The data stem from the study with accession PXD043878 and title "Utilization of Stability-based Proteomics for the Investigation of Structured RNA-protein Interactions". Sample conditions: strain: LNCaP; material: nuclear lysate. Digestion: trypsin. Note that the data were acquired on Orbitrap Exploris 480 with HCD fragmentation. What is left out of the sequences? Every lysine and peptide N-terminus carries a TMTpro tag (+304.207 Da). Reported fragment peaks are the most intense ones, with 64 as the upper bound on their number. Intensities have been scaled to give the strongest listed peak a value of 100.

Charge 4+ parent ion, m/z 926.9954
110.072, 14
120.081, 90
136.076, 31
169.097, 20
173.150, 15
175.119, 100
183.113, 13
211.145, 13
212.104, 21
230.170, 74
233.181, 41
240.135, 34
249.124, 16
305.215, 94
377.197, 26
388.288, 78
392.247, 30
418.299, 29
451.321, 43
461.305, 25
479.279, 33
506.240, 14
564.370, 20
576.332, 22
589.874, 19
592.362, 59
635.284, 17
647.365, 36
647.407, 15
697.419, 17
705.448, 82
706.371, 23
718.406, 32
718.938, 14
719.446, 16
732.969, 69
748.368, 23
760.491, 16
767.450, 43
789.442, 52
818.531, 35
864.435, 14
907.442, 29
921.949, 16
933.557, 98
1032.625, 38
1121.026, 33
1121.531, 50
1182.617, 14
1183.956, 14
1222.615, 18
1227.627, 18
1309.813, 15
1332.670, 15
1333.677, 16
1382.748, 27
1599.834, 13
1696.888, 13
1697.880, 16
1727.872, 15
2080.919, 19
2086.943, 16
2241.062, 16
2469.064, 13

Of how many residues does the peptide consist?
24 amino acid residues.

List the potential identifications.
SSILLDVKPWDDETDMAKLEECVR (prob. 99%)

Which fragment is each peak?
m/z 175.12: y1+
m/z 305.22: cleaved tag
m/z 377.20: y3+
m/z 392.25: b1+
m/z 479.28: b2+
m/z 506.24: y4+
m/z 564.37: a3+
m/z 592.36: b3+
m/z 635.28: y5+
m/z 647.41: internal DVK
m/z 705.45: b4+
m/z 732.97: b8++
m/z 748.37: y6+
m/z 760.49: internal LDVK
m/z 818.53: b5+
m/z 864.44: y12++
m/z 921.95: y13++
m/z 933.56: b6+
m/z 1032.63: b7+
m/z 1121.03: y16++
m/z 1121.53: y16++ isotope
m/z 1382.75: y9+
m/z 1727.87: y12+
m/z 2241.06: y16+

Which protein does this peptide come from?
Elongation factor 1-beta (EEF1B2, P24534), residues 140 to 163.

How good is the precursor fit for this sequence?
m/z calculated: 926.9978. Resulting error: -2.6 ppm.

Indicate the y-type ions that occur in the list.
y1, y3, y4, y5, y6, y9, y12, y13 and y16.